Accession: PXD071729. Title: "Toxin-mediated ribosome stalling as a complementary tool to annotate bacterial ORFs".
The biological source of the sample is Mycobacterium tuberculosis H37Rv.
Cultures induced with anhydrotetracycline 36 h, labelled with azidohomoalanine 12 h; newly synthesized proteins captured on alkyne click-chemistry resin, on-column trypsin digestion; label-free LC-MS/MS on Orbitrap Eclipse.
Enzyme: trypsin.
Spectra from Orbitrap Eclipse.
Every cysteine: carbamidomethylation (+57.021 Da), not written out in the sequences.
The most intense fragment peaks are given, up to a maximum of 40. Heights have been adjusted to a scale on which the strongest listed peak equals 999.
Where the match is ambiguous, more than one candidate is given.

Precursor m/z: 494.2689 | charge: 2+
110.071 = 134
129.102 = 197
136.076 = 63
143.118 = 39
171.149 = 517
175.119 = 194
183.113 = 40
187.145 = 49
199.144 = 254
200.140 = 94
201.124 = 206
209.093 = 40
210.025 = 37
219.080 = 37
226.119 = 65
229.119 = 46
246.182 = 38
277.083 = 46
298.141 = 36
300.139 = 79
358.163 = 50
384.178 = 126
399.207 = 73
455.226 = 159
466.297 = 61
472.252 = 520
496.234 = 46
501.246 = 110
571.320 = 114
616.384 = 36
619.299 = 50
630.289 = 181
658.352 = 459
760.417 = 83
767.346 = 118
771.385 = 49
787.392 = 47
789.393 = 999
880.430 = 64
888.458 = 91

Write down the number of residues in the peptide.
9 amino acid residues.

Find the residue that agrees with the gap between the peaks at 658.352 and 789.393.
The gap equals 131.041 and corresponds to methionine (M), which has a residue mass of 131.040.

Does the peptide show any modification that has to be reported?
No modifications to list.

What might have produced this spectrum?
VVMSVPAER
ID confidence: confident, 99%

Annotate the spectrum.
171.15 a2
175.12 y1
199.14 b2
219.08 int. MS
298.14 int. PAE
399.21 b4-18
455.23 y4-17
472.25 y4
571.32 y5
658.35 y6
771.39 y7-18
789.39 y7
888.46 y8